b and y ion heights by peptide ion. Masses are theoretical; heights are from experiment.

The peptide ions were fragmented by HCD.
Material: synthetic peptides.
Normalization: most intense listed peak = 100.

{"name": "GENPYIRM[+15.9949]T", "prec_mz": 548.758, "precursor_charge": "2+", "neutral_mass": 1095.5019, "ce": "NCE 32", "peak_list": [[120.066, 4, "y1"], [187.071, 52, "b2"], [267.101, 2, "y2"], [301.114, 18, "b3"], [350.178, 2, "y5²⁺"], [398.167, 3, "b4"], [398.705, 86, "y6²⁺"], [423.202, 43, "y3"], [455.726, 8, "y7²⁺"], [536.286, 48, "y4"], [561.230, 1, "b5"], [699.349, 38, "y5"], [796.402, 100, "y6"], [830.416, 3, "b7"], [910.445, 16, "y7"]]}

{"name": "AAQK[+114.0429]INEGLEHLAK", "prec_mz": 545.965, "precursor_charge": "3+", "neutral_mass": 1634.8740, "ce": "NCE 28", "peak_list": [[143.081, 50, "b2"], [147.113, 20, "y1"], [218.150, 21, "y2"], [234.650, 4, "y4²⁺"], [257.143, 3, "b4²⁺"], [271.140, 20, "b3"], [299.171, 6, "y5²⁺"], [331.234, 15, "y3"], [355.713, 6, "y6²⁺"], [370.706, 6, "b6²⁺"], [384.224, 24, "y7²⁺"], [435.227, 5, "b7²⁺"], [448.745, 8, "y8²⁺"], [468.293, 25, "y4"], [505.767, 31, "y9²⁺"], [513.278, 25, "b4"], [520.280, 2, "b9²⁺"], [562.309, 36, "y10²⁺"], [597.336, 52, "y5"], [626.362, 30, "b5"], [653.331, 8, "b11²⁺"], [683.378, 100, "y11²⁺"], [709.873, 9, "b12²⁺"], [710.420, 31, "y6"], [740.405, 10, "b6"], [745.392, 9, "b13²⁺"], [747.407, 59, "y12²⁺"], [767.441, 85, "y7"], [782.926, 26, "y13²⁺"], [869.448, 5, "b7"], [896.484, 28, "y8"], [926.469, 9, "b8"], [1010.527, 46, "y9"], [1123.611, 12, "y10"]]}

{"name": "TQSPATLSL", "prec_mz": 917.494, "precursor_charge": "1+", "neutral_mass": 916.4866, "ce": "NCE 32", "peak_list": [[219.134, 25, "y2"], [230.114, 75, "b2"], [317.146, 58, "b3"], [332.218, 4, "y3"], [414.198, 6, "b4"], [433.266, 9, "y4"], [485.235, 13, "b5"], [586.283, 18, "b6"], [601.356, 100, "y6"], [688.388, 24, "y7"], [699.367, 26, "b7"], [786.399, 6, "b8"]]}

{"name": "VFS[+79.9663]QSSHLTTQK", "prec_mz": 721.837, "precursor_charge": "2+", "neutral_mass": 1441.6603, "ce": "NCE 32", "peak_list": [[147.113, 83, "y1"], [247.144, 51, "b2"], [275.171, 36, "y2"], [376.219, 68, "y3"], [414.142, 13, "b3"], [451.241, 6, "y8²⁺"], [477.267, 97, "y4"], [590.351, 49, "y5"], [598.769, 9, "y10²⁺"], [727.410, 39, "y6"], [814.442, 55, "y7"], [901.474, 100, "y8"], [1029.532, 38, "y9"], [1196.531, 13, "y10"]]}